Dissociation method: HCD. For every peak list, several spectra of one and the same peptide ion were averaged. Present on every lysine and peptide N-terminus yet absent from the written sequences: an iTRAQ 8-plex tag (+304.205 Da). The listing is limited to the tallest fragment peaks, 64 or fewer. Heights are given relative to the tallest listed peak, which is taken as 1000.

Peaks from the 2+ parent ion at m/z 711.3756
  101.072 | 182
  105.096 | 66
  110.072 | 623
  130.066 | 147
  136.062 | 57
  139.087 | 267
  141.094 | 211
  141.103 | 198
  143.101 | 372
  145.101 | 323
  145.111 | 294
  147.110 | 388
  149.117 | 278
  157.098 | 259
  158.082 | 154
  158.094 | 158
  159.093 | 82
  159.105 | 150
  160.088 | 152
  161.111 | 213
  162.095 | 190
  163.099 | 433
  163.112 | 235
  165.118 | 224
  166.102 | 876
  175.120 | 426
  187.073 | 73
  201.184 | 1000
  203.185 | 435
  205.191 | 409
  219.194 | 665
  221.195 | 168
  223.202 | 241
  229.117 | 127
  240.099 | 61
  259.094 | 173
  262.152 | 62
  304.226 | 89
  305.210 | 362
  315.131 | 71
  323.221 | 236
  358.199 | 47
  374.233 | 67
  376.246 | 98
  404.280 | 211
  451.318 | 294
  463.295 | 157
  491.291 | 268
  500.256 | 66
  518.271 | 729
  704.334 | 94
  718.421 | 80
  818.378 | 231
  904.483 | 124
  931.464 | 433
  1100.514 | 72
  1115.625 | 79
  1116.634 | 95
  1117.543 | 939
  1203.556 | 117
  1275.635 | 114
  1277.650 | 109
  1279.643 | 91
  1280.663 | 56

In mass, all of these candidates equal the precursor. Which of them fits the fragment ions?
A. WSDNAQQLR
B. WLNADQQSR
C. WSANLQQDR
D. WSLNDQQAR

WLNADQQSR (B). Matching the b and y ions to the spectrum gives 3 for A, 9 for B, 3 for C and 3 for D.

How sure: 99%
Fragment annotation:
101.072  immonium Q
158.094  y1-NH3
159.093  immonium W
175.120  y1
262.152  y2
305.210  tag ion
463.295  a1
491.291  b1
500.256  y4-H2O
518.271  y4
704.334  y6
718.421  b3
818.378  y7
904.483  b5
931.464  y8